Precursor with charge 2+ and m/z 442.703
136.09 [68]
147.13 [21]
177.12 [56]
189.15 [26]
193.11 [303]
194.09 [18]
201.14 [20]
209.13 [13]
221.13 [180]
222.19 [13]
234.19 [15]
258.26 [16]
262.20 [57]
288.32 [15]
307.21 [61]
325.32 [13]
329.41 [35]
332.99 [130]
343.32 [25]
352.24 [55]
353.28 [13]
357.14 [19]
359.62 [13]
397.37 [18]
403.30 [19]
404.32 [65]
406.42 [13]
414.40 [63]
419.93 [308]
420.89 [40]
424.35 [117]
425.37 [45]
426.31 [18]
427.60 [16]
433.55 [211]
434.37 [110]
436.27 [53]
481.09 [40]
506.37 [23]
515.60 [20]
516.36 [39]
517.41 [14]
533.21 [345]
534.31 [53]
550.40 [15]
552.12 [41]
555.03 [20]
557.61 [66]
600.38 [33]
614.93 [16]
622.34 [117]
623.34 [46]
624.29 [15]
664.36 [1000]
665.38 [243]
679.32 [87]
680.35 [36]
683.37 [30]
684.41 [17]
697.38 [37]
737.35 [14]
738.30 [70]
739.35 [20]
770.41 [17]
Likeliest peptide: GYMEAWK
Estimated probability: 99%
Mods: none
Formula: C41H57N9O11S
Calculated monoisotopic mass: 883.3898 Da
Share of listed intensity explained: 61%
Bond coverage: 6 of 6
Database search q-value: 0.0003
Neutral mass: 883.391 Da
Assignments:
imm. Y 136.09
y1 147.13
a2 193.11
b2 221.13
y5 2+ or y2 332.99
b3 352.24
b3 isotope 353.28
y3 404.32
y6 2+ 414.40
p-H2O 2+ 433.55
b4 481.09
y4-NH3 516.36
y4-NH3 isotope 517.41
y4 533.21
b5 552.12
y5 664.36
y5 isotope 665.38
b6 738.30
b6 isotope 739.35

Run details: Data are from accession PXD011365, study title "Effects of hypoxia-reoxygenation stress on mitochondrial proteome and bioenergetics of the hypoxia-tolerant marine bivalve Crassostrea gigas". The sample was taken from Magallana gigas. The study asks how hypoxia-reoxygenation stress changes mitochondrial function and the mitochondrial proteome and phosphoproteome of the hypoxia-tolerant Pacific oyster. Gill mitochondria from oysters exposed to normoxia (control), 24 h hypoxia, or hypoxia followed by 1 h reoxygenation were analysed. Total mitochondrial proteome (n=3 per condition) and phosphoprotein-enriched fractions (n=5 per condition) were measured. Sample conditions: material: gill mitochondria; extract: phosphoprotein-enriched mitochondrial proteins. Protease for the digest: trypsin. Low-resolution MS/MS; allow 0.5 m/z on fragment masses.